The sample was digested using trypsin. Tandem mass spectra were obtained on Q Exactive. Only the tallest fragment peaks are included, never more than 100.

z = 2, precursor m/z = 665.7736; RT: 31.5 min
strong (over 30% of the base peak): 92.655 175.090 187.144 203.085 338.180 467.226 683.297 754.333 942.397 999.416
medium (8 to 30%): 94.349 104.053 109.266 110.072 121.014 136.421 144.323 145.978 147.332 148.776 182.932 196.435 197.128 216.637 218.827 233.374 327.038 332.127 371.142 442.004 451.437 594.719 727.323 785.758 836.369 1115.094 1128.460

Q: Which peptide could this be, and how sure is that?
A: MAEGGMASEEYR, 99%

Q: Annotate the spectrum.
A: [(104.053, "imm(M)"), (175.090, "a2"), (203.085, "b2"), (332.127, "b3"), (338.180, "y2"), (371.142, "b4-H2O"), (467.226, "y3"), (683.297, "y5"), (754.333, "y6"), (942.397, "y8"), (999.416, "y9"), (1128.460, "y10")]

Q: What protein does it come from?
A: ubiquitinyl hydrolase 1 (ATXN3, A0A671W4T9), residues 55 to 66.

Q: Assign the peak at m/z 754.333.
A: For m/z 754.333, the assignment is y6: the last 6 residues (ASEEYR), charge 1+.

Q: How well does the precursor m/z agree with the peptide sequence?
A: From the calculated m/z, 665.7737, an error of -0.2 ppm follows.